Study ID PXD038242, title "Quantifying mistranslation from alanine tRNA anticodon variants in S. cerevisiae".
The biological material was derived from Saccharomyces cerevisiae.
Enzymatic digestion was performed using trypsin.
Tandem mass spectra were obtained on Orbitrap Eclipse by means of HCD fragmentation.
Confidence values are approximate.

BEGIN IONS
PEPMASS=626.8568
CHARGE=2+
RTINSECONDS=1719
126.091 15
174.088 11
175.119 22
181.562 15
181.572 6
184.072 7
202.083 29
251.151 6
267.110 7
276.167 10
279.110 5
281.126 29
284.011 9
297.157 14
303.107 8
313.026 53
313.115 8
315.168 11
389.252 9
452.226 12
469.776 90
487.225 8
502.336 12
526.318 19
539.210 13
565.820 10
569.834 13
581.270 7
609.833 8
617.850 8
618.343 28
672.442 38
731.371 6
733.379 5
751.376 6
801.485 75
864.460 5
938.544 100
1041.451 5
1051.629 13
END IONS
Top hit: NSIHEK[+42.0106]LITR (prob. 0.99)
Formula: C54H93N17O17
Theoretical neutral mass: 1251.6935 Da
Share of listed intensity explained: 75%
Bonds covered: 9 of 9
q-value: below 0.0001
Source protein: Alanine aminotransferase, mitochondrial (ALT1, P52893)
Location: 478-487
Neutral mass: 1251.699 Da
Labelled peaks: 126.091: K(ac)-NH3 immonium, 174.088: a2, 175.119: y1, 184.072: b2-H2O, 202.083: b2, 251.151: internal IH, 267.110: internal HE, 276.167: y2, 297.157: b3-H2O, 315.168: b3, 389.252: y3, 452.226: b4, 469.776: y7(2+), 502.336: y4, 526.318: y8(2+), 569.834: y9(2+), 581.270: b5, 617.850: precursor-H2O(2+), 618.343: precursor-NH3(2+), 672.442: y5, 751.376: b6, 801.485: y6, 864.460: b7, 938.544: y7, 1051.629: y8